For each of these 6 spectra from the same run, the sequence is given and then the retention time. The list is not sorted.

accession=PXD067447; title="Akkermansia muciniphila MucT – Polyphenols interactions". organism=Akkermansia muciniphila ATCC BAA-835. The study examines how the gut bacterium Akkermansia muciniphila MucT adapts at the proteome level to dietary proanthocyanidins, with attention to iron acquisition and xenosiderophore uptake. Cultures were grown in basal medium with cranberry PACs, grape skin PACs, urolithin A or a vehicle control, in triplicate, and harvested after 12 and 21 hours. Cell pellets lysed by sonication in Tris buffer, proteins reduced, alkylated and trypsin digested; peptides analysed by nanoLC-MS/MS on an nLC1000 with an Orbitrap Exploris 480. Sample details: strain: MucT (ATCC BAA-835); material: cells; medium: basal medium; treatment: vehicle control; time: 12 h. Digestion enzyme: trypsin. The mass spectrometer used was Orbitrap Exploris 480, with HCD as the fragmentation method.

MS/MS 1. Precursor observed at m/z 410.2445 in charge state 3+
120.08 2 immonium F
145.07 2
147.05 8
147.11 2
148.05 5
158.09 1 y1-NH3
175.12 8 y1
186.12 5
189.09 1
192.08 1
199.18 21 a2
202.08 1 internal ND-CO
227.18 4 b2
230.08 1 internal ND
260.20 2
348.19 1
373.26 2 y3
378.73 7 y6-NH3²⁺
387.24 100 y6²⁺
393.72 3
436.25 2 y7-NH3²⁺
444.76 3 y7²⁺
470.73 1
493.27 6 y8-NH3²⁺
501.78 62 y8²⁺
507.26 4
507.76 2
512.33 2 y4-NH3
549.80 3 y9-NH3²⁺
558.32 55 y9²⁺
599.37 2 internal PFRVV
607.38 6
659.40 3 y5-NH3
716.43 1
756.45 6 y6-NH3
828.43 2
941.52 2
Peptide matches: {"LLNDPFRVVR": "99%"}
Eluted at 28.1 min

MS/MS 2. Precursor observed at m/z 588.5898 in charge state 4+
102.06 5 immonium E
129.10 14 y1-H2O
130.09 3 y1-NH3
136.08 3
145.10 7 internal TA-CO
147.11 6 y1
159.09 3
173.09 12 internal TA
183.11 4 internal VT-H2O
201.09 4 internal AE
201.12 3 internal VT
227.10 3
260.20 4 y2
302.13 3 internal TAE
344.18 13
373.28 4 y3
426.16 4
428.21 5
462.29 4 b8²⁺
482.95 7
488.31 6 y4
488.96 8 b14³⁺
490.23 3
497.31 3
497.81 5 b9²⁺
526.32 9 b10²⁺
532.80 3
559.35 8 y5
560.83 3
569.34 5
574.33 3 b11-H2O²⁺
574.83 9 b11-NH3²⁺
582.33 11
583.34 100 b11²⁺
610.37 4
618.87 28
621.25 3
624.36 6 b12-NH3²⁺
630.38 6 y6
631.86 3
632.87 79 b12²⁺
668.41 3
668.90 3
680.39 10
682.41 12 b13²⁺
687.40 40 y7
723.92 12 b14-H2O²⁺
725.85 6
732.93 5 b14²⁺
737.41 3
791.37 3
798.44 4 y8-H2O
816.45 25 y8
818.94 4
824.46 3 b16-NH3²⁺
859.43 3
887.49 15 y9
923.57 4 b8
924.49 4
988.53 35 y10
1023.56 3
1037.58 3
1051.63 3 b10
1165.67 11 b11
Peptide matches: {"KLTDRPIVAGNVVTAEGAADLIK": "99%"}
Eluted at 29.7 min

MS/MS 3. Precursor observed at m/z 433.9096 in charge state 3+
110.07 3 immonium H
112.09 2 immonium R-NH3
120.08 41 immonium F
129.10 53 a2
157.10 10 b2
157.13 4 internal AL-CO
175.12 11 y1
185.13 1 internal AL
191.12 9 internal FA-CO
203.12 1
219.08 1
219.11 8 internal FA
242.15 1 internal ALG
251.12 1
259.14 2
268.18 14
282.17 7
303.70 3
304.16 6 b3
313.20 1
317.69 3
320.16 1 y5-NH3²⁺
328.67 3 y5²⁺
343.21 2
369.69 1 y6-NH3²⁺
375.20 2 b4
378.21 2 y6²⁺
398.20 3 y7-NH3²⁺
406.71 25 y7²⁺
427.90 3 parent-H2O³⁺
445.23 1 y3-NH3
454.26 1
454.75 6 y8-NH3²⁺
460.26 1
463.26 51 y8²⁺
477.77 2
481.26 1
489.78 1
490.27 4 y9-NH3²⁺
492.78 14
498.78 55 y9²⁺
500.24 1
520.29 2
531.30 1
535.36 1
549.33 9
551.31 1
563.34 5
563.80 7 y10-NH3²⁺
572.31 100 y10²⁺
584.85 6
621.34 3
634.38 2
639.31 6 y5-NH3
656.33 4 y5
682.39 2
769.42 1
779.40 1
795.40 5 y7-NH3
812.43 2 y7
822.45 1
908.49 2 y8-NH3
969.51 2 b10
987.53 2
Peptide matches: {"GVFALGVGHMRR": "99%"}
Eluted at 22.2 min

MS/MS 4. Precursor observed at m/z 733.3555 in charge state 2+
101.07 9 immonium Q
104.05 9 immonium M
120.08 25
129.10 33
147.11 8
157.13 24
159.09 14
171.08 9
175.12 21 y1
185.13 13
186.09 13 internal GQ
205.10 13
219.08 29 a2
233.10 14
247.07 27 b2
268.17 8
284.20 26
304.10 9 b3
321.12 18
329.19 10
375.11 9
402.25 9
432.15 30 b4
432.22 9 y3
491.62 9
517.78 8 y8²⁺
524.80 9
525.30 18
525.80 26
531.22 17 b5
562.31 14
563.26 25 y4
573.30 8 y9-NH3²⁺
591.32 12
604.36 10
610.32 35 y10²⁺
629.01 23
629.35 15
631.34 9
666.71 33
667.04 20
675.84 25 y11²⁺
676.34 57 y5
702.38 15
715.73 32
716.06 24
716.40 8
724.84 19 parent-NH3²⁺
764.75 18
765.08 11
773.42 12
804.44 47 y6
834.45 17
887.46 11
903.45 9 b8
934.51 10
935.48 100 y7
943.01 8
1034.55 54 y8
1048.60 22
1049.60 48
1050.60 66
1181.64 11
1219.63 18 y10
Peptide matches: {"DMGQVMKLMQER": "99%"}
Probable co-eluting peptide: SGDDVMKAMQDALKNKEALNAAEANVAK, charge 4, m/z 733.87; its peaks: 147.11 y1, 375.11 b4, 631.34 y6, 702.38 y7, 773.42 y8, 887.46 y9
Eluted at 34.5 min

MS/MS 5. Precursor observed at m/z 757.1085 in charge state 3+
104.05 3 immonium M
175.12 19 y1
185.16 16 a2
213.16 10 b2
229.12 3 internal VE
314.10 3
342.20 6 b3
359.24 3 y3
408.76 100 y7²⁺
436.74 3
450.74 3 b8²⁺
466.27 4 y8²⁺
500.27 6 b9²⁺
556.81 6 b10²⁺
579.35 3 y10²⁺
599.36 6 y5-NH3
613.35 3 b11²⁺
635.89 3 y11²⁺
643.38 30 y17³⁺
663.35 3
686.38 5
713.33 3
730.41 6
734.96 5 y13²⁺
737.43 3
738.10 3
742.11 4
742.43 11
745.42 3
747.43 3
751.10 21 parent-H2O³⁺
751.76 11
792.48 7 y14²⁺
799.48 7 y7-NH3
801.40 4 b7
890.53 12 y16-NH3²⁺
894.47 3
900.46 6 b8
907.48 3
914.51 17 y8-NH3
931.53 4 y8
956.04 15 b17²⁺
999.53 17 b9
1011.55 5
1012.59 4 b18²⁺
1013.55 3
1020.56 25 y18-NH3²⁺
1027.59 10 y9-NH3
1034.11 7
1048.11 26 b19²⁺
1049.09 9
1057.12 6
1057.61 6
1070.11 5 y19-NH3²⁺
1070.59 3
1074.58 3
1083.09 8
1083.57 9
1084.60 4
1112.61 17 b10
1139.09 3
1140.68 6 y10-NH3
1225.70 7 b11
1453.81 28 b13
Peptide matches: {"LVEMGRDVVILLDSLTRLAR": "99%"}
Eluted at 56.0 min

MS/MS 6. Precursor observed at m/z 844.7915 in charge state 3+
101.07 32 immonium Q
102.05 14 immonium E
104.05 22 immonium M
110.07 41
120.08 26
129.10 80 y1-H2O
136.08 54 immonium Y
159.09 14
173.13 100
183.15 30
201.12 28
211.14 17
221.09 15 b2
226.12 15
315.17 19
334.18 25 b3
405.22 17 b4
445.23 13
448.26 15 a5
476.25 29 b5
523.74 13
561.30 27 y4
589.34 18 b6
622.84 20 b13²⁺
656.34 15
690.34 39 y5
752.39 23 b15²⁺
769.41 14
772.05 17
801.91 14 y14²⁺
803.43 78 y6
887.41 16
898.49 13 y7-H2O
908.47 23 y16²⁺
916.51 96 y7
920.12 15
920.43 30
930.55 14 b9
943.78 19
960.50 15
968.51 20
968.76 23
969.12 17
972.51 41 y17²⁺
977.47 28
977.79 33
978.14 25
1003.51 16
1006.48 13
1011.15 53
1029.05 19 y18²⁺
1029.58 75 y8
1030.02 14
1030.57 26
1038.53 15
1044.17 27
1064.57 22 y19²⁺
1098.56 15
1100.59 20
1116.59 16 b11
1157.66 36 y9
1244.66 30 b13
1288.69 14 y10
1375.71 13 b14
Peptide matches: {"YGLAAIKNVGEGAMQILLEEREK": "99%"}
Eluted at 43.3 min